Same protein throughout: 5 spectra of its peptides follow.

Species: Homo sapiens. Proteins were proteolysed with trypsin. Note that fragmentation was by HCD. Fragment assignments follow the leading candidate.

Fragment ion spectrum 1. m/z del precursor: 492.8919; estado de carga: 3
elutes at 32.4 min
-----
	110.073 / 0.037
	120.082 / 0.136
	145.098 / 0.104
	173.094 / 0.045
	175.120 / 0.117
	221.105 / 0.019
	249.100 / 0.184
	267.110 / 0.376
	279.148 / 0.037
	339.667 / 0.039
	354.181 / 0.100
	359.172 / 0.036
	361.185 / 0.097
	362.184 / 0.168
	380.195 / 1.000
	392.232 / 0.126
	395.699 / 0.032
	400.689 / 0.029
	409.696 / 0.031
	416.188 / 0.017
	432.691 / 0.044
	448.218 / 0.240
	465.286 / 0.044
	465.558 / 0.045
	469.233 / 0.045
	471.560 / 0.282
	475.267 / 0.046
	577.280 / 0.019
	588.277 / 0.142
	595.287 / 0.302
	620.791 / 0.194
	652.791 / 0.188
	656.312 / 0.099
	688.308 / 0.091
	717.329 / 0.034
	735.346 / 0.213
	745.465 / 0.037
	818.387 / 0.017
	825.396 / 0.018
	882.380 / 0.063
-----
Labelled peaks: y1 +R = 175.12; y3 +AD = 361.19; y4 +S = 448.22; y5 +F = 595.29; y11²⁺ = 652.79; y12²⁺ +A = 688.31; b2 +TA = 173.09; b6 = 588.28; b7 +F = 735.35; b8 +M[+15.9949] = 882.38; y5-H2O = 577.28; y7-CH4SO = 825.40; y11-CH4SO²⁺ = 620.79; y12-CH4SO²⁺ = 656.31; b7-H2O = 717.33; b7-H2O²⁺ = 359.17; b8-CH4SO = 818.39; b8-H2O²⁺ = 432.69; a2 = 145.10; precursor-CH4SO³⁺ = 471.56; imm. F = 120.08
Proposed peptides:
1. TASRGDFM[+15.9949]FSADR	0.99

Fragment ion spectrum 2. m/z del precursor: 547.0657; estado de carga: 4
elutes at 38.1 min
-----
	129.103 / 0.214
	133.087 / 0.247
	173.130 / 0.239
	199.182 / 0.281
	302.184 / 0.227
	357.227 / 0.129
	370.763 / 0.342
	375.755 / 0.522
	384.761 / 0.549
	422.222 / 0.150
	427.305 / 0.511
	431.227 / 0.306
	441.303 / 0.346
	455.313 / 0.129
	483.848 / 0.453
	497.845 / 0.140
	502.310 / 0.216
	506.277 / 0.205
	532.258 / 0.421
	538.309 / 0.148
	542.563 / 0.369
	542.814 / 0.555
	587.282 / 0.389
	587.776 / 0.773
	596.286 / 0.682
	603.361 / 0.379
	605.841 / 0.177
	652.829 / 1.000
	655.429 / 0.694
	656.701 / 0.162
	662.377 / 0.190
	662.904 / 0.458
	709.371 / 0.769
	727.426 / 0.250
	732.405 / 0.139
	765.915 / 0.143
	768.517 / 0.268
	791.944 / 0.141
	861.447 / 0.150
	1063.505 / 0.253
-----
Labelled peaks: y4 = 502.31; y5 +T = 603.36; y5²⁺ = 302.18; y6 +E = 732.41; y7 +E = 861.45; y7²⁺ = 431.23; y9 +SD = 1063.51; y9²⁺ = 532.26; y10²⁺ +Q = 596.29; y11²⁺ +I = 652.83; y12²⁺ +L = 709.37; y13²⁺ +I = 765.92; y17³⁺ = 662.38; b3 +SIR = 357.23; b6 +IGK = 655.43; b7 +I = 768.52; b7²⁺ = 384.76; b8²⁺ +L = 441.30; b9²⁺ +I = 497.85; b12²⁺ +QSD = 662.90; b13²⁺ +E = 727.43; b14²⁺ +E = 791.94; b17³⁺ +TQR = 656.70; y1-H2O = 129.10; y7-H2O²⁺ = 422.22; y10-H2O²⁺ = 587.28; y10-NH3²⁺ = 587.78; b7-H2O²⁺ = 375.76; a2 = 173.13; precursor-H2O⁴⁺ = 542.56; precursor-NH3⁴⁺ = 542.81; internal-RIGK = 455.31
Proposed peptides:
1. SIRIGKILIQSDEETQRAK	0.99

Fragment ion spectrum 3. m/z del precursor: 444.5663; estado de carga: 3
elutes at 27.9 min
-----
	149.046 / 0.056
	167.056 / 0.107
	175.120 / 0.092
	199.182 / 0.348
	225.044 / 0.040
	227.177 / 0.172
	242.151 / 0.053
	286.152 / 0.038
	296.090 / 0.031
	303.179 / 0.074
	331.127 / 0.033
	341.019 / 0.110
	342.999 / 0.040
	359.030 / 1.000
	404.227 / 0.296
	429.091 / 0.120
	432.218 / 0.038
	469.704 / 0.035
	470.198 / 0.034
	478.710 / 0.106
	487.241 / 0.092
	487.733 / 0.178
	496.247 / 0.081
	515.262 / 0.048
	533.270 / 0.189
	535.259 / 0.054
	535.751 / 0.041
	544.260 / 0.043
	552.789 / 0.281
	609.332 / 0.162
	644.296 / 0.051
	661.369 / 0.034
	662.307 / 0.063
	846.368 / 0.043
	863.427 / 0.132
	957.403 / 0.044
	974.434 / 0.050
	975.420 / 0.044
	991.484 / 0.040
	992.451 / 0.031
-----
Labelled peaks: y1 +R = 175.12; y2 +Q = 303.18; y3 +T = 404.23; y4 +E = 533.27; y5 +E = 662.31; b2 +IL = 227.18; y2-NH3 = 286.15; y4-H2O = 515.26; y7-H2O = 846.37; y9-H2O²⁺ = 544.26; a2 = 199.18; internal-QSD = 331.13
Proposed peptides:
1. ILIQSDEETQR	0.99

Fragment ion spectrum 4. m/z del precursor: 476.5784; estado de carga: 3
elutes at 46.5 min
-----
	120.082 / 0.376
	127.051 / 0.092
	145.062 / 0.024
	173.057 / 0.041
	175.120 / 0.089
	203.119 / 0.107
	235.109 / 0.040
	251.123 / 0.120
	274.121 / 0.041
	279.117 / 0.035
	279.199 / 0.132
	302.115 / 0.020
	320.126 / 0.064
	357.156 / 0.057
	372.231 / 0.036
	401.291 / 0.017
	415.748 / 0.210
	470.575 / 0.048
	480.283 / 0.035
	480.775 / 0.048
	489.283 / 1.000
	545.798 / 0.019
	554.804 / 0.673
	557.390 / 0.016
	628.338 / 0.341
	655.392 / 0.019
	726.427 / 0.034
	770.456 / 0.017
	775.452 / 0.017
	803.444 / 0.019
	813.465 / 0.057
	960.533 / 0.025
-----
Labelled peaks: y1 +R = 175.12; y3 +LI = 401.29; y4 +R = 557.39; y4²⁺ = 279.20; y6²⁺ +AD = 372.23; y7²⁺ +S = 415.75; y8²⁺ +F = 489.28; y9²⁺ +M = 554.80; y10²⁺ +F = 628.34; b2 +GD = 173.06; b3 +F = 320.13; y5-NH3 = 655.39; y6-NH3 = 726.43; y7-NH3 = 813.47; y8-NH3 = 960.53; y8-NH3²⁺ = 480.78; y9-H2O²⁺ = 545.80; b3-H2O = 302.12; a2 = 145.06; precursor-H2O³⁺ = 470.58; internal-FS = 235.11; internal-FM-CO = 251.12; internal-FM = 279.12; imm. F = 120.08
Proposed peptides:
1. GDFMFSADRLIR	0.99

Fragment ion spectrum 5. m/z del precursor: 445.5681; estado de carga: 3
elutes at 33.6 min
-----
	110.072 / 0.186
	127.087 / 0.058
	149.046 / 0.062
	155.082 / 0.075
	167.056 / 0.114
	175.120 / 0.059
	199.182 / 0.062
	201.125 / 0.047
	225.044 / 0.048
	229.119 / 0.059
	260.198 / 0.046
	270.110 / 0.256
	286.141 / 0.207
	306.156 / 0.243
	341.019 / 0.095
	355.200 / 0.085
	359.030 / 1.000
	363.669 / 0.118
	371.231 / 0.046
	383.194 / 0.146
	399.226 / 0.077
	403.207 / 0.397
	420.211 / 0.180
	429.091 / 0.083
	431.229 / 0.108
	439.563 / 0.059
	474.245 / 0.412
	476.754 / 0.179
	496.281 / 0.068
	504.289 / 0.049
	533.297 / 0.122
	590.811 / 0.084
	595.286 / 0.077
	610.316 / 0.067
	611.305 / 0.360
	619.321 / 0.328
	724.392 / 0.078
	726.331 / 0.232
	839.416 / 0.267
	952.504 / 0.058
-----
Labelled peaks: y1 +R = 175.12; y4 +GGN = 403.21; y5 +A = 474.25; y6 +H = 611.31; y6²⁺ = 306.16; y7 +D = 726.33; y7²⁺ = 363.67; y8 +L = 839.42; y8²⁺ = 420.21; y9 +I = 952.50; y9²⁺ = 476.75; y10²⁺ +L = 533.30; y11²⁺ +D = 590.81; y12²⁺ +G = 619.32; b2 +PG = 155.08; b3 +D = 270.11; b4 +L = 383.19; b5 +I = 496.28; b7 +LD = 724.39; b8²⁺ +H = 431.23; y12-H2O²⁺ = 610.32; a2 = 127.09; a4 = 355.20; precursor-H2O³⁺ = 439.56; internal-DL-CO = 201.13; internal-DL = 229.12; internal-GDL = 286.14; internal-GDLI = 399.23; imm. H = 110.07
Proposed peptides:
1. PGDLILDHAGGNR	0.99

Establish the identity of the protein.
Uracil phosphoribosyltransferase homolog (UPRT, Q96BW1).

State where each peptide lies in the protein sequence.
PGDLILDHAGGNR (31-43), TASRGDFMFSADR (130-142), GDFMFSADRLIR (134-145), SIRIGKILIQSDEETQRAK (201-219), ILIQSDEETQR (207-217).

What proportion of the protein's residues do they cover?
16% of the sequence (48 out of 309 residues).